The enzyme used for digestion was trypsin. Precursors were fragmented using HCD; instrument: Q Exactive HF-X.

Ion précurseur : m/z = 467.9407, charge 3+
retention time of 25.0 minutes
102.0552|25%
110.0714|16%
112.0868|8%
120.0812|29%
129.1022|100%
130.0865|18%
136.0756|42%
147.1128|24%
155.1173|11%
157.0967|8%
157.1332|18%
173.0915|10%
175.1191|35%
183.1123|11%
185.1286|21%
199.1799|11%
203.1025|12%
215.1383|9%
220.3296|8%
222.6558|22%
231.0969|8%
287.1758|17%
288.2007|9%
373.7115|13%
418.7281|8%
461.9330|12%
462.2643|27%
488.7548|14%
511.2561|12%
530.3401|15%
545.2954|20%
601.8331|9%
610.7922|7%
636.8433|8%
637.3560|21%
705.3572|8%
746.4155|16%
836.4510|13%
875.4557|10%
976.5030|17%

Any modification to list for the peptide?
No, nothing to report.

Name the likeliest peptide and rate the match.
KAILTESENKLR (99%)

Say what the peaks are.
imm. E	102.0552
imm. R-NH3	112.0868
y1	175.1191
b2-NH3	183.1123
y2	288.2007
y6²⁺	373.7115
p-H2O³⁺	461.9330
p-NH3³⁺	462.2643
y8²⁺	488.7548
y4	530.3401
y9²⁺	545.2954
y10²⁺	601.8331
y11²⁺	637.3560
y6	746.4155
y7	875.4557
y8	976.5030